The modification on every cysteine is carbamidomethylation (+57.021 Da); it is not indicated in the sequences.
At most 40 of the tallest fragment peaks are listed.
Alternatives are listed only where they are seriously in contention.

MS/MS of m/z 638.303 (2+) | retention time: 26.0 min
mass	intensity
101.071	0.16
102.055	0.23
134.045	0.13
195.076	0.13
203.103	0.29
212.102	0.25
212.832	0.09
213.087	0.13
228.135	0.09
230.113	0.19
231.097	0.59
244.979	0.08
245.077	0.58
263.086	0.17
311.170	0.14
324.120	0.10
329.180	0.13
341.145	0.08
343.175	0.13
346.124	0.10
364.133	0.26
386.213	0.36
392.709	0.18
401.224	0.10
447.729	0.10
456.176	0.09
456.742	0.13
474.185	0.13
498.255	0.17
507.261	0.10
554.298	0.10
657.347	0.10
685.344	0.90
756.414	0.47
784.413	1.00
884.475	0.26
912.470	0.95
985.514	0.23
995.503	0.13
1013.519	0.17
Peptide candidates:
#1 TQRPAMVQTED (confidence 0.99)
Formula: C51H86N16O20S | Theoretical neutral mass: 1274.5925 Da
Ions assigned: [(134.045, "y1+"), (263.086, "y2+"), (364.133, "y3+"), (230.113, "b2+"), (386.213, "b3+"), (554.298, "b5+"), (685.344, "b6+"), (343.175, "b6++"), (784.413, "b7+"), (392.709, "b7++"), (912.470, "b8+"), (456.742, "b8++"), (1013.519, "b9+"), (507.261, "b9++"), (245.077, "y2-H2O+"), (346.124, "y3-H2O+"), (474.185, "y4-H2O+"), (212.102, "b2-H2O+"), (213.087, "b2-NH3+"), (447.729, "b8-H2O++"), (995.503, "b9-H2O+"), (498.255, "b9-H2O++"), (657.347, "a6+"), (756.414, "a7+"), (884.475, "a8+"), (203.103, "TE-CO internal"), (228.135, "VQ internal"), (231.097, "TE internal"), (311.170, "VQT-H2O internal"), (329.180, "VQT internal"), (101.071, "Q immonium"), (102.055, "E immonium")]

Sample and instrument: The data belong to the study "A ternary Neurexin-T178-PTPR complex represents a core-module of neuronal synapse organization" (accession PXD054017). Species listed for the study: Mus musculus and Rattus norvegicus. Protein digestion was performed with trypsin.